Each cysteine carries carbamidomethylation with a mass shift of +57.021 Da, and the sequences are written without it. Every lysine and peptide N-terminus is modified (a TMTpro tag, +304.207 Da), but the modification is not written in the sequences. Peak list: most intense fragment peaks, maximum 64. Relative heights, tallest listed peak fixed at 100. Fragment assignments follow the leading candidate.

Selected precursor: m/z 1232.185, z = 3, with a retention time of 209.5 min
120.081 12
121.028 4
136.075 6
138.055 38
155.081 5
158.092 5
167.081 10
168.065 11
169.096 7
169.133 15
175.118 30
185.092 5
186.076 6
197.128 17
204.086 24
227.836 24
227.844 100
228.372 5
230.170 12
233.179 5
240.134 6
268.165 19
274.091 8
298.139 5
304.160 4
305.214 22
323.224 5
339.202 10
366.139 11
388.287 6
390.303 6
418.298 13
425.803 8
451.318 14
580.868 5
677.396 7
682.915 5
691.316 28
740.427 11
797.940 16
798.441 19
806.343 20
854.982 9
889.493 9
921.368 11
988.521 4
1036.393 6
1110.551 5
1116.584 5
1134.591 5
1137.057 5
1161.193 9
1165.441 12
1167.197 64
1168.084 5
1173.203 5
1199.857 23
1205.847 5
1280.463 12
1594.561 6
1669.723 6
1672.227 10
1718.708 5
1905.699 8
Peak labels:
175.118: y1
304.160: y2
691.316: y5
806.343: y6
921.368: y7
1036.393: y8
1165.441: y9
1280.463: y10
418.298: b1
425.803: b2^2
580.868: b4^2
682.915: b6^2
740.427: b7^2
797.940: b8^2
158.092: y1-NH3
390.303: a1
120.081: immonium F
136.075: immonium Y
305.214: whole tag
798.441: b8^2 isotope
Match: IKYFGFDDLS(+79.97)ES(+79.97)EDDEDDDCQVER, high
Matched intensity: 31% | Bond coverage: 14 of 23 | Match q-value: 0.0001 | Organism: Homo sapiens | Precursor neutral mass: 3693.533 Da | Order not fixed by the main ion series: Y3-F4, G5-F6, L9-D14, C20-V22

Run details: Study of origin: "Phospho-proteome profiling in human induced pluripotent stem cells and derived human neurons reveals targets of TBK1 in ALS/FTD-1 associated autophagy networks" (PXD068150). Origin (species): Homo sapiens. Experimental condition: method: TMTpro 18-plex, Orbitrap HCD MS2. For digestion, trypsin was used. Ions fragmented via HCD.